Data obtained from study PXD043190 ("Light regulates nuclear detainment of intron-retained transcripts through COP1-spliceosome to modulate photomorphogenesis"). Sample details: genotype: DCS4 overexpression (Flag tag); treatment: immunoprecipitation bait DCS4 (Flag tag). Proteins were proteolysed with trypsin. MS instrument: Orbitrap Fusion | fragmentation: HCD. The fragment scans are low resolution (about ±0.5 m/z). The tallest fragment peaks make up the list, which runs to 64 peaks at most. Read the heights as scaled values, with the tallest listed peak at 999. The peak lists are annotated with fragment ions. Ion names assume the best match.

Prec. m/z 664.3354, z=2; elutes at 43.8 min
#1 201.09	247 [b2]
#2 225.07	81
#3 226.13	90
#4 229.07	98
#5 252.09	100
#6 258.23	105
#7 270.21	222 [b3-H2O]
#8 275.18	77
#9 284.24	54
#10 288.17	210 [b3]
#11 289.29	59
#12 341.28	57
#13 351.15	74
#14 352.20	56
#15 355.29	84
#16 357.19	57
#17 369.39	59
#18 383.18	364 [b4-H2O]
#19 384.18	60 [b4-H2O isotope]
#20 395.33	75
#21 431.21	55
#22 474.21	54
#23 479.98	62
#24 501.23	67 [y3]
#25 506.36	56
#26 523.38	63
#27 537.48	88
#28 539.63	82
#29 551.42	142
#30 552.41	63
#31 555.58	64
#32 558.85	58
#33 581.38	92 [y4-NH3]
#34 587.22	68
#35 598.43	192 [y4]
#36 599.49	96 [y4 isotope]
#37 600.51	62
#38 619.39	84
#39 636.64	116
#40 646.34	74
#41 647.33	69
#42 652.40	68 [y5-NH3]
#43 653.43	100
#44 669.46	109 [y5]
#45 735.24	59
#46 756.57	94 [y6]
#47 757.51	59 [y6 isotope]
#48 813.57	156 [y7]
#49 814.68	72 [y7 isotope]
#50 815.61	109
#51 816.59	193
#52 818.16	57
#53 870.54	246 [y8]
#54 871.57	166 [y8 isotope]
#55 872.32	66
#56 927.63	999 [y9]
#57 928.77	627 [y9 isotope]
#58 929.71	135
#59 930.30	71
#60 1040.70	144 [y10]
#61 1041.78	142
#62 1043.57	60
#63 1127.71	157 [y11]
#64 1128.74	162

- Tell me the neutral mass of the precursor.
  The neutral mass is 1326.656 Da, from (m/z − 1.00728) × 2.

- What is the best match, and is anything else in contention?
  SLSLGGGSAPYYR (almost certain, 99%)

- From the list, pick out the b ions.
  b2 and b3.